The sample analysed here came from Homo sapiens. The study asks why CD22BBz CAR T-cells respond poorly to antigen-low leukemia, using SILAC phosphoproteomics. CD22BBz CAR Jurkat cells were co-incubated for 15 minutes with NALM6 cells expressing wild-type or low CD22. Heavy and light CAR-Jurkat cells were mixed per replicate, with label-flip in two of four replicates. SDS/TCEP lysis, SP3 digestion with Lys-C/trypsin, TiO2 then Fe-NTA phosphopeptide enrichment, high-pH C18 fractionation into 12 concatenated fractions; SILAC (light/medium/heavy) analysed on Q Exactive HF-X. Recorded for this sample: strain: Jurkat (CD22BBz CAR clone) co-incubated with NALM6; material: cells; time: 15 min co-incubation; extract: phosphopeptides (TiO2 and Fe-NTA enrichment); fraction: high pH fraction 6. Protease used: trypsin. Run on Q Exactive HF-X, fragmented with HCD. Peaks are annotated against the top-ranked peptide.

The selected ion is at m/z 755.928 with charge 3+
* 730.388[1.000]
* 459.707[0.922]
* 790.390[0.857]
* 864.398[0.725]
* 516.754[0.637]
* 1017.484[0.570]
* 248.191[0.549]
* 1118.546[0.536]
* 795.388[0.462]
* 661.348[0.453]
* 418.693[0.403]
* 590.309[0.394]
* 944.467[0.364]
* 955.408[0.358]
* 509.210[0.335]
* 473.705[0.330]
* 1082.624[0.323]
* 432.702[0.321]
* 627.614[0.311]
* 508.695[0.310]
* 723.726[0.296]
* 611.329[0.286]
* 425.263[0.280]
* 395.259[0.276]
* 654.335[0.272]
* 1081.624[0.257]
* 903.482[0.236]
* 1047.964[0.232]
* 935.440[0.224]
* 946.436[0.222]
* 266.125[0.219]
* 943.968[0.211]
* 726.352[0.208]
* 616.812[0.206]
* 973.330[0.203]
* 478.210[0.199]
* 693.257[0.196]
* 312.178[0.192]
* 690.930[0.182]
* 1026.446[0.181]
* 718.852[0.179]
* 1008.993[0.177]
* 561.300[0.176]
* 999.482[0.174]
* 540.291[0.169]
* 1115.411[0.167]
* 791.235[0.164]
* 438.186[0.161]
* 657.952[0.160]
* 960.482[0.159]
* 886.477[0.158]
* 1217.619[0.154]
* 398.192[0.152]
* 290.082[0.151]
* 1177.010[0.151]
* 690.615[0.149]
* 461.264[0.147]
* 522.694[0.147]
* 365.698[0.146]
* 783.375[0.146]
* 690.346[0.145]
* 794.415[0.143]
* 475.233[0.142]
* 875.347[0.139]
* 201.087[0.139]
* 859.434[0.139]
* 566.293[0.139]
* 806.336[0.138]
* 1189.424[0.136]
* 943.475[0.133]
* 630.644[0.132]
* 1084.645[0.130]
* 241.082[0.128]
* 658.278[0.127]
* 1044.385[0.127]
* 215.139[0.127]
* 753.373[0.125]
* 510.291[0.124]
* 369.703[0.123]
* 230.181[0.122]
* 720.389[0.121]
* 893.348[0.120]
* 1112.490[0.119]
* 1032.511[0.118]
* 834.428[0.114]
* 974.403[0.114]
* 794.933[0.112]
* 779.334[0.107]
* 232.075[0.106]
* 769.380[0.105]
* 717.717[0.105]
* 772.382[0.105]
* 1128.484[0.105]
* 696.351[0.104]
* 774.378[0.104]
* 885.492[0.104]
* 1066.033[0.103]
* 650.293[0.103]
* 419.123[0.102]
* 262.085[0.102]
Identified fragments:
* 266.13 = b2
* 312.18 = y2
* 398.19 = y7-98^2
* 425.26 = y3
* 478.21 = y8-98^2
* 509.21 = b4
* 522.69 = b9-98^2
* 540.29 = y4
* 611.33 = y5
* 693.26 = b6-98
* 726.35 = y6
* 791.24 = b6
* 806.34 = b7-98
* 875.35 = y7-18
* 893.35 = y7
* 955.41 = y8-98
* 973.33 = b8-98
* 1026.45 = y9-98
* 1044.39 = b9-98
* 1115.41 = b10-98
Ranked matches:
* HQQDS[Phospho]DLS[Phospho]AAC[Carbamidomethyl]S[Phospho]DADLHR, high
Modifications: phosphorylation on S5, phosphorylation on S8, carbamidomethylation on C11 and phosphorylation on S12
Theoretical neutral mass: 2264.7596 Da
Matched intensity: 17%
Backbone bonds with an ion: 9 of 17
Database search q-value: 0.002
Protein match: Ubiquitin carboxyl-terminal hydrolase 42 (USP42, Q9H9J4)
Position in protein: 1215-1232
Neutral mass: 2264.762 Da
Stretches of unproven order: H1-Q2, Q3-D4, S5-D6, L7-C11, H17-R18